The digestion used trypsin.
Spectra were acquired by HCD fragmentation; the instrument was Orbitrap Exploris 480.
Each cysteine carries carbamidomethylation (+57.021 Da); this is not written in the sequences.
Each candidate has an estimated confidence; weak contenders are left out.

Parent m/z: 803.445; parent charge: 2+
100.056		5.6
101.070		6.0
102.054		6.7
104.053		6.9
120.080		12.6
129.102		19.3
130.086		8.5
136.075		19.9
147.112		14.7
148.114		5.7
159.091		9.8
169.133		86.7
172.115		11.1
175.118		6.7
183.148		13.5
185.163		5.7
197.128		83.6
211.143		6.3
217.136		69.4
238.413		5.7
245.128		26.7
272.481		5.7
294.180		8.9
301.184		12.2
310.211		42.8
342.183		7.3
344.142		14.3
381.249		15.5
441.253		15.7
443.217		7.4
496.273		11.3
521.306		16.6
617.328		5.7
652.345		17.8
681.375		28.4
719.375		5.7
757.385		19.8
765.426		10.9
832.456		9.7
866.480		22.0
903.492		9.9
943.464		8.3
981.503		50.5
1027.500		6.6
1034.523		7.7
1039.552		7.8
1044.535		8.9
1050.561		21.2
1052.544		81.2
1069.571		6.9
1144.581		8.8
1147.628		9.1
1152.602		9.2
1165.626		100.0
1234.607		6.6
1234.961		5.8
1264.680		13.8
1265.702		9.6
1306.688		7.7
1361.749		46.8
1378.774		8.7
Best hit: MLPVLADTLMGGLFK
Est. probability: 0.99
Alternatives: none found
Modifications: none; Elemental formula: C74H124N16O19S2; Matched intensity: 75%; Cleavages seen: 11 of 14; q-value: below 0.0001; Neutral mass: 1604.875 Da
Interpreted peaks: y11 (1165.626); PV-CO internal (169.133); PV internal (197.128); y10 (1052.544); a2 (217.136); y9 (981.503); y13 (1361.749); LPV internal (310.211); y13++ (681.375); b2 (245.128); y8 (866.480); y1-H2O (129.102); y6 (652.345); y5 (521.306); b4 (441.253); PVLA internal (381.249); y1 (147.112); y12 (1264.680); LP-CO internal (183.148); imm F (120.080); PVLAD internal (496.273); y7 (765.426); y11-H2O (1147.628); y2 (294.180); y1-NH3 (130.086); y10-H2O (1034.523); b3 (342.183); imm M (104.053); LP internal (211.143)